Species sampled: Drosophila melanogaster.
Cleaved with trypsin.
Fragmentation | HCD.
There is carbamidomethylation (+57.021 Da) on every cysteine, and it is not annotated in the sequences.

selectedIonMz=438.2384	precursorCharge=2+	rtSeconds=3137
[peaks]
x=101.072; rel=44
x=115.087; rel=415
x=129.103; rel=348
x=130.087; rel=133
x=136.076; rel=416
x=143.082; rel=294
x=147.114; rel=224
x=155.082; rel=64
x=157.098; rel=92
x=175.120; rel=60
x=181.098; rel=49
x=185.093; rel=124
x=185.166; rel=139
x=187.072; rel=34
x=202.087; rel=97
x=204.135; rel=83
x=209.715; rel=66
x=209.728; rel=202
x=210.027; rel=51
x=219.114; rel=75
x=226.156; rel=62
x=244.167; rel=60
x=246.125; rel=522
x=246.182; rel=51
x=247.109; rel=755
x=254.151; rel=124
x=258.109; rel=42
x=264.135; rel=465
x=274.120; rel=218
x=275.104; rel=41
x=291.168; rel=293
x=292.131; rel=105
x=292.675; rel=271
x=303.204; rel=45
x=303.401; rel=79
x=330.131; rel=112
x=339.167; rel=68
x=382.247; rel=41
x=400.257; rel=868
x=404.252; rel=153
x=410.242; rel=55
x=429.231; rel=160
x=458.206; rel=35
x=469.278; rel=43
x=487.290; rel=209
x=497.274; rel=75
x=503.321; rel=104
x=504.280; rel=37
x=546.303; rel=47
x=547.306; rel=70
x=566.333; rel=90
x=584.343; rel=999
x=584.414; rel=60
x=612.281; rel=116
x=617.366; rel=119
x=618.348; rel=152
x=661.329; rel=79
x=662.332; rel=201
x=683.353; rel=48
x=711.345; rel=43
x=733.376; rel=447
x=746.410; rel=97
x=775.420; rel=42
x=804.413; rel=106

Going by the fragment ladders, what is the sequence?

The precursor's neutral mass is 874.462 Da, given m/z 438.2384 and charge 2+.

y series, reading in from the C-terminus, initial value water plus a proton (19.018):
y1 147.114: +128.096 = K
y2 246.182: +99.068 = V
y3 303.204: +57.022 = G
y4 400.257: +97.053 = P
y5 487.290: +87.033 = S
y6 584.343: +97.053 = P
Gap from the last y ion to MH+: 291.13 = possibly Q + Y (order not shown)

From these steps alone: [291.13 Da]PSPGVK.

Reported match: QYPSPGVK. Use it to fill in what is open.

QY accounts for the 291.13 gap (calc. 291.122).
The peptide's calculated mass is 874.455 Da.

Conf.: very high
Marked peaks: 147.11 -> y1 +K, 246.18 -> y2 +V, 303.20 -> y3 +G, 400.26 -> y4 +P, 487.29 -> y5 +S, 584.34 -> y6 +P, 292.68 -> y6^2+, 292.13 -> b2 +QY, 129.10 -> y1-H2O, 130.09 -> y1-NH3, 382.25 -> y4-H2O, 469.28 -> y5-H2O, 566.33 -> y6-H2O, 274.12 -> b2-H2O, 275.10 -> b2-NH3, 458.21 -> b4-H2O, 612.28 -> b6-H2O, 711.35 -> b7-H2O, 101.07 -> a1, 264.14 -> a2, 429.23 -> parent-H2O^2+, 155.08 -> internal PG, 157.10 -> internal GV, 185.09 -> internal PS, 254.15 -> internal PGV, 339.17 -> internal PSPG, 136.08 -> imm. Y
Another precursor seems to contribute: AADDVISGK, 2+, precursor 438.23. Ions: 143.08 -> b2, 204.14 -> y2, 258.11 -> b3, 291.17 -> y3, 404.25 -> y4, 503.32 -> y5, 618.35 -> y6, 733.38 -> y7, 804.41 -> y8